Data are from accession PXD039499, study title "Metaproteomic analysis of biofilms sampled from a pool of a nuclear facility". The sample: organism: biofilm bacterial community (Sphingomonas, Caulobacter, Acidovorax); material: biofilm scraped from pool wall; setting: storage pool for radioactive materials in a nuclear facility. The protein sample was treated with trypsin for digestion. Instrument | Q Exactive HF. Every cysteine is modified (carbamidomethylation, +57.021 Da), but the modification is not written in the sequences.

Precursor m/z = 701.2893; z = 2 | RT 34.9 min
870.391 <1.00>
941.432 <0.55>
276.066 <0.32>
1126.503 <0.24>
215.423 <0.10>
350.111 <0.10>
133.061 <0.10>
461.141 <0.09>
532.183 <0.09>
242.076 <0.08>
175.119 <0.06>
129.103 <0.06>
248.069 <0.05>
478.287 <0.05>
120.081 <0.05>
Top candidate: DCGQAPAYFGCR [strong, 90%]
Theoretical neutral mass: 1400.5602 Da
Share of listed intensity explained: 83%
Backbone bonds with an ion: 4 of 11
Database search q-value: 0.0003
Precursor neutral mass: 1400.564 Da
Identified fragments: 175.119 y1, 870.391 y7, 941.432 y8, 1126.503 y10, 276.066 b2, 461.141 b4, 532.183 b5, 248.069 a2, 120.081 imm(F)